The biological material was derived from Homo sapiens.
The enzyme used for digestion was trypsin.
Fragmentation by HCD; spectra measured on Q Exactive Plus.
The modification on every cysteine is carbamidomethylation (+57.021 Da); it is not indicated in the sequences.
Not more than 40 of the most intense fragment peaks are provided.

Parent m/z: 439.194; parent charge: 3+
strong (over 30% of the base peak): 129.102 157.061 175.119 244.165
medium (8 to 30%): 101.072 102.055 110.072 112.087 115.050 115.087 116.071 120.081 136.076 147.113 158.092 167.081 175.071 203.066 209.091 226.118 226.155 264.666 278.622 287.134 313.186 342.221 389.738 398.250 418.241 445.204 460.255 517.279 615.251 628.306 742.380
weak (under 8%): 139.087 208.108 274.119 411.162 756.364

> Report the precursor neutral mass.
1314.560 Da [(m/z − 1.00728) × 3].

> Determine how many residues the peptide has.
11 residues.

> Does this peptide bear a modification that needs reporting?
Yep: phosphorylation on S9.

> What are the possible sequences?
{"SDKNQQGFS(+79.97)PK": 0.99}

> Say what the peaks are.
{"147.113": "y1", "244.165": "y2", "411.162": "y3", "615.251": "y5", "203.066": "b2", "445.204": "b4", "287.134": "b5++", "129.102": "y1-H2O", "226.155": "y2-H2O", "313.186": "y3-H3PO4", "460.255": "y4-H3PO4", "517.279": "y5-H3PO4", "278.622": "b5-NH3++", "175.071": "a2", "101.072": "Q immonium", "120.081": "F immonium"}

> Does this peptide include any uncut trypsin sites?
1, after K3.